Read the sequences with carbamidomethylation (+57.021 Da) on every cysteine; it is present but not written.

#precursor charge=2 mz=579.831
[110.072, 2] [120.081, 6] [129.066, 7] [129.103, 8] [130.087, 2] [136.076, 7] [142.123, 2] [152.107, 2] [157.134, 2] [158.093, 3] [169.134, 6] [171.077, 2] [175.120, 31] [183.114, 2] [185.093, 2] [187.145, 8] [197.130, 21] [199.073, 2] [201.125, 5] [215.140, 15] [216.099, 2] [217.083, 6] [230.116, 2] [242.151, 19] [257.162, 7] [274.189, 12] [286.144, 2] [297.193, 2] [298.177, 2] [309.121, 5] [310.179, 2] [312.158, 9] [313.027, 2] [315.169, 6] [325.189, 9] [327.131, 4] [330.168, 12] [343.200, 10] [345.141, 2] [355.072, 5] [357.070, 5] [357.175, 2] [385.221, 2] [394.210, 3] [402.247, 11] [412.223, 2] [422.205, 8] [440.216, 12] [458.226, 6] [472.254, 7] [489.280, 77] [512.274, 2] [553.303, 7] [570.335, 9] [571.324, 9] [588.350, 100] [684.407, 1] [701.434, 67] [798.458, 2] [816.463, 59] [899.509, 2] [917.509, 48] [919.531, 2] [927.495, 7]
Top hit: GALTDIVSQVR
ID confidence: confident
Modifications: none
Formula: C49H87N15O17
Calculated mass: 1157.6404 Da
Organism: Homo sapiens
Order taken from the database: G1-A2
Ions assigned: b2 = 129.07; y1-NH3 = 158.09; y1 = 175.12; int LT-CO = 187.15; int LT-H2O = 197.13; int TD-H2O = 199.07; int LT = 215.14; int SQ = 216.10; int TD = 217.08; b3 = 242.15; y2-NH3 = 257.16; y2 = 274.19; int LTD-H2O = 312.16; int VSQ = 315.17; b4-H2O = 325.19; int LTD = 330.17; b4 = 343.20; y3-NH3 = 385.22; y3 = 402.25; b5-H2O = 440.22; b5 = 458.23; y4-NH3 = 472.25; y4 = 489.28; b6-H2O = 553.30; y5-H2O = 570.34; y5 = 588.35; y6-NH3 = 684.41; y6 = 701.43; y7-H2O = 798.46; y7 = 816.46; y8 = 917.51

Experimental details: The sample derives from Homo sapiens. The data were collected using HCD fragmentation.